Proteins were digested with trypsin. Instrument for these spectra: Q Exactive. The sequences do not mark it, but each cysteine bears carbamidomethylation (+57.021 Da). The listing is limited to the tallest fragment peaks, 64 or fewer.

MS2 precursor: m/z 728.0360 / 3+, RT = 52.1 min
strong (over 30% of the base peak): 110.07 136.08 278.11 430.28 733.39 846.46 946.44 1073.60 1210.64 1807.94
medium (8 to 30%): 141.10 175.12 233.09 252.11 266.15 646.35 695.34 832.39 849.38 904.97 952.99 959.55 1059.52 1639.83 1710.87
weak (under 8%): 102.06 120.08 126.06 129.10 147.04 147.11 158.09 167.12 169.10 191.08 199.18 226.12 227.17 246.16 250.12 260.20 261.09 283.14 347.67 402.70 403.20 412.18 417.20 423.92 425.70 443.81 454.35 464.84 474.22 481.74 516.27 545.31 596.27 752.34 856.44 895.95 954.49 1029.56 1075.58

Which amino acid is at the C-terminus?
R = arginine.

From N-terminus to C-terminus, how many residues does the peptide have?
21 residues.

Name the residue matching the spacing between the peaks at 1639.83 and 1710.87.
Gap of 71.04 observed, consistent with residue mass 71.04 for alanine (A).

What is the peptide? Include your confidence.
YNPPAGGESVHNLLSTDLAAR (confidence 99%)

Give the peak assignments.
[(102.06, "imm E"), (110.07, "imm H"), (136.08, "imm Y"), (141.10, "int(PA-28)"), (158.09, "y(1)-17"), (169.10, "int(PA)"), (175.12, "y(1)"), (199.18, "int(LL-28)"), (226.12, "int(PAG)"), (227.17, "int(LL)"), (246.16, "y(2)"), (250.12, "a(2)"), (252.11, "int(HN)"), (261.09, "b(2)-17"), (266.15, "int(PPA)"), (278.11, "b(2)"), (283.14, "int(PAGG)"), (412.18, "int(PAGGE)"), (417.20, "int(LSTD)"), (430.28, "y(4)"), (545.31, "y(5)"), (646.35, "y(6)"), (733.39, "y(7)"), (846.46, "y(8)"), (895.95, "y(18)-17^2"), (952.99, "y(19)^2"), (959.55, "y(9)"), (1073.60, "y(10)"), (1210.64, "y(11)"), (1639.83, "y(16)"), (1710.87, "y(17)"), (1807.94, "y(18)")]